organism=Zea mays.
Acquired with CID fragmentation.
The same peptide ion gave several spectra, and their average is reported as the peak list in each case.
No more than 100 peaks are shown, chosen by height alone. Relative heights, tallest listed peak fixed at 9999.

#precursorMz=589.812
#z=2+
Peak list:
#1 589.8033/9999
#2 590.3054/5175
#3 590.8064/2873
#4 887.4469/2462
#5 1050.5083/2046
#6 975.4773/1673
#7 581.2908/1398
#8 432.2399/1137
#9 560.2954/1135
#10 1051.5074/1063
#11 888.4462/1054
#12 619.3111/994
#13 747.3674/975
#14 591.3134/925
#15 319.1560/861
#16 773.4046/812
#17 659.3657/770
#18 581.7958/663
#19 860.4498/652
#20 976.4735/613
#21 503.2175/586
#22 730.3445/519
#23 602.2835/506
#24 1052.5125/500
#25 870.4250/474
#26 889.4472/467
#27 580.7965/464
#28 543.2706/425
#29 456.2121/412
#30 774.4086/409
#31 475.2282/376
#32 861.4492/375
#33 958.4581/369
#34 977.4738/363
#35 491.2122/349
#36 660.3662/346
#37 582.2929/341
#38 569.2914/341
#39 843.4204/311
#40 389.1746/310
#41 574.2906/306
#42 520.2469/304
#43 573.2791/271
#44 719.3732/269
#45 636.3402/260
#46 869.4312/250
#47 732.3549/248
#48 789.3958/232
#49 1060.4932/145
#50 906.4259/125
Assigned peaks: {"319.1560": "y3 +DGK", "432.2399": "y4 +L", "560.2954": "y5 +Q", "659.3657": "y6 +V", "773.4046": "y7 +N", "887.4469": "y8 +N", "1050.5083": "y9 +Y", "520.2469": "b4", "619.3111": "b5 +V", "747.3674": "b6 +Q", "860.4498": "b7 +L", "975.4773": "b8 +D", "543.2706": "y5-NH3", "869.4312": "y8-H2O", "870.4250": "y8-NH3", "389.1746": "b3-NH3", "503.2175": "b4-NH3", "602.2835": "b5-NH3", "730.3445": "b6-NH3", "843.4204": "b7-NH3", "958.4581": "b8-NH3", "591.3134": "a5", "719.3732": "a6", "580.7965": "parent-H2O++", "581.2908": "parent-NH3++", "589.8033": "parent++", "456.2121": "internal NNVQ", "491.2122": "internal YNNV", "581.7958": "parent-NH3++ isotope", "582.2929": "parent-NH3++ 2nd isotope", "590.3054": "parent++ isotope", "590.8064": "parent++ 2nd isotope", "660.3662": "y6 isotope", "774.4086": "y7 isotope", "861.4492": "b7 isotope", "888.4462": "y8 isotope", "889.4472": "y8 2nd isotope", "976.4735": "b8 isotope", "977.4738": "b8 2nd isotope", "1051.5074": "y9 isotope", "1052.5125": "y9 2nd isotope"}
Suggested sequence: KYNNVQLDGK
Confidence in the match: 0.99
Modified residues: none | Formula: C51H83N15O17 | Calculated mass: 1177.6091 Da | Intensity explained: 95% | Bond coverage: 8 of 9 | Stretches of unproven order: G9-K10